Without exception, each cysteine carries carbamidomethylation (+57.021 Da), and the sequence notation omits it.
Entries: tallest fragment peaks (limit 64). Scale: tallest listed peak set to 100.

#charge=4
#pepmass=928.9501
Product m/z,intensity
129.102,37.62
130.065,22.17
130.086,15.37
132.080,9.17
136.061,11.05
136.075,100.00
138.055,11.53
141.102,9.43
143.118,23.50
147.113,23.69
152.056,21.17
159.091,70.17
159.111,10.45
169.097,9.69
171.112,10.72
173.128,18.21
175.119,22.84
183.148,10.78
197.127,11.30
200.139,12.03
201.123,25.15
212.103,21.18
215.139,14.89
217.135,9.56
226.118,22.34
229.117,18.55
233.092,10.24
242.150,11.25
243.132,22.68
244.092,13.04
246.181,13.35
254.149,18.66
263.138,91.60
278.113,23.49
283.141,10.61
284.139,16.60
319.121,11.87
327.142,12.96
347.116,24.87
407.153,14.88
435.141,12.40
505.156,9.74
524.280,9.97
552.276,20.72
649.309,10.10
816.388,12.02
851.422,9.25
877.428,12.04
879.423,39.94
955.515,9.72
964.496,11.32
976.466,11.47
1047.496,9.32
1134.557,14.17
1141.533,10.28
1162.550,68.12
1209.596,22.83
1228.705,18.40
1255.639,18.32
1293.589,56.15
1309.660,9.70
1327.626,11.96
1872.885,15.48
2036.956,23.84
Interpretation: SVDLHPTEPWMLASLYN[+0.9840]GSVCVWNHETQTLVK
Conf.: 75%
Precursor neutral mass: 3711.771 Da
Assigned peaks: 129.102 y1-H2O | 130.086 y1-NH3 | 136.075 immonium Y | 147.113 y1 | 159.091 immonium W | 159.111 a2 | 169.097 b2-H2O | 246.181 y2 | 524.280 a5 | 552.276 b5 | 851.422 a8 | 879.423 b8 | 955.515 y8 | 976.466 b9 | 1134.557 a10 | 1162.550 b10 | 1255.639 y10 | 1293.589 b11 | 1872.885 y16

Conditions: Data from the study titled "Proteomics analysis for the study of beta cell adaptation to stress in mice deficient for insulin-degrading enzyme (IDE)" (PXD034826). Source species: Mus musculus. Conditions of this sample: strain: NOD; material: pancreatic islets. The protein sample was treated with trypsin for digestion. Recorded on timsTOF. The software merged each recognised isotope cluster into one peak at charge 1.